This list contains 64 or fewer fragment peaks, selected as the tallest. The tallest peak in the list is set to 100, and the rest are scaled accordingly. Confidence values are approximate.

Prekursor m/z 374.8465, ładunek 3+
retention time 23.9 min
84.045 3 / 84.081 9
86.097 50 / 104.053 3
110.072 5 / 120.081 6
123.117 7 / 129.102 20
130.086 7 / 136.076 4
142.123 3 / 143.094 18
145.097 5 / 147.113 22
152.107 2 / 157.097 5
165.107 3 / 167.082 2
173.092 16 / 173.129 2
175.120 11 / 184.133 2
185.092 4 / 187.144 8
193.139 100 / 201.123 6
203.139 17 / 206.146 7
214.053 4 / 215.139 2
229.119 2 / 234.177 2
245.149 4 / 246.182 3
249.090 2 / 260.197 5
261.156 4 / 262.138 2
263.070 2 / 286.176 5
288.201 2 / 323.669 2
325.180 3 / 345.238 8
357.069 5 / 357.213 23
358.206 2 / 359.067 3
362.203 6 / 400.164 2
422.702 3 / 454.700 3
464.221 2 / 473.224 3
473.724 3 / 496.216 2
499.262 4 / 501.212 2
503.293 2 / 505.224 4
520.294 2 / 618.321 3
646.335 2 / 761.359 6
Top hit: LTM[Oxidation]DFHTNK
Probability: 0.99
Other candidates: nothing close
Modifications: oxidation on M3 | Formula: C48H75N13O16S | Monoisotopic mass: 1121.5175 Da | Bond coverage: 8 of 8 | From protein: 40S ribosomal protein S17 (Esi_0035_0049, D7FYT5) | Neutral mass: 1121.518 Da | Residues the ladder does not order: none
What each peak is: 84.081 is imm K-NH3; 86.097 is imm L/I; 104.053 is imm M; 110.072 is imm H; 120.081 is imm F; 129.102 is y1-H2O; 130.086 is y1-NH3; 147.113 is y1; 173.092 is y3-NH3 2+; 187.144 is a2; 215.139 is b2; 261.156 is y2; 323.669 is y5 2+; 362.203 is y3; 400.164 is internal DFH; 422.702 is y7-CH4SO 2+; 454.700 is y7 2+; 473.224 is y8-CH4SO 2+; 473.724 is y8-CH4SO 2+ isotope; 496.216 is y8-H2O 2+; 499.262 is y4; 501.212 is internal DFHT; 505.224 is y8 2+; 646.335 is y5; 761.359 is y6

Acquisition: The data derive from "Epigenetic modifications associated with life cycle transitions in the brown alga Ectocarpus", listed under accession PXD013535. Species: Ectocarpus siliculosus. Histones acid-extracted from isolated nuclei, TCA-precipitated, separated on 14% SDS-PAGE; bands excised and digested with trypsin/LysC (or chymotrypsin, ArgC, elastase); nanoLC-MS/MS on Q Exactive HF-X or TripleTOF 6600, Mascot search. Sample details: strain: Ec32; material: histones from isolated nuclei; extract: acid-extracted histones, SDS-PAGE gel band, protease digest. Proteolytic enzyme: trypsin. Acquisition details: instrument Q Exactive HF-X, fragmentation HCD.